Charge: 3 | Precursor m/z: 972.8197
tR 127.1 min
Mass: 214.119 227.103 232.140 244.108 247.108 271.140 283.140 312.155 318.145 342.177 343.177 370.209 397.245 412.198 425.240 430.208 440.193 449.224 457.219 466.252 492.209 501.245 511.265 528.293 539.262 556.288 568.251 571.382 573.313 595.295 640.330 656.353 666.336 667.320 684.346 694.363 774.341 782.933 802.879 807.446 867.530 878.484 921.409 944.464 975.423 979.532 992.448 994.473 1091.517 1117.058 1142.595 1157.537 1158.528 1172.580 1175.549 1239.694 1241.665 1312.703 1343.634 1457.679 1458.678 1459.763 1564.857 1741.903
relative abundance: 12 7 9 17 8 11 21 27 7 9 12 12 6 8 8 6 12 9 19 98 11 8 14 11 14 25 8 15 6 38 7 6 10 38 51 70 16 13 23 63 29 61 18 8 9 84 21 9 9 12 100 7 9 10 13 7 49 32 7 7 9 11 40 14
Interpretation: WGVNVQPYSGSPANFAVYTAIVEPHGR
Match confidence: secure, 99%
PTMs: none
Molecular formula: C134H194N36O38
Share of listed intensity explained: 77%
Bonds covered: 19 of 26
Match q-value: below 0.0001
Neutral mass: 2915.437 Da
Fragment matches: 214.12: int(VN); 227.10: int(EP); 232.14: y2; 244.11: b2; 271.14: int(GVN); 283.14: int(PAN); 342.18: int(NVQ); 343.18: b3; 370.21: int(GVNV); 430.21: int(PANF); 440.19: b4-17; 449.22: y4-17; 457.22: b4; 466.25: y4; 492.21: int(PYSGS); 501.25: int(PANFA); 528.29: a5; 539.26: b5-17; 556.29: b5; 595.30: y5; 656.35: a6; 666.34: b6-18; 667.32: b6-17; 684.35: b6; 694.36: y6; 807.45: y7; 878.48: y8; 944.46: b8; 979.53: y9; 1117.06: y21(2+); 1142.60: y10; 1157.54: b11-18; 1158.53: b11-17; 1172.58: y22-17(2+); 1175.55: b11; 1241.67: y11; 1312.70: y12; 1343.63: b13; 1457.68: b14; 1458.68: b14+i; 1459.76: y13; 1741.90: y16

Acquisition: The sample is from Dicentrarchus labrax. Conditions of this sample: material: liver; time: 85 days of feeding. The enzyme used for digestion was trypsin. Source instrument: Q Exactive.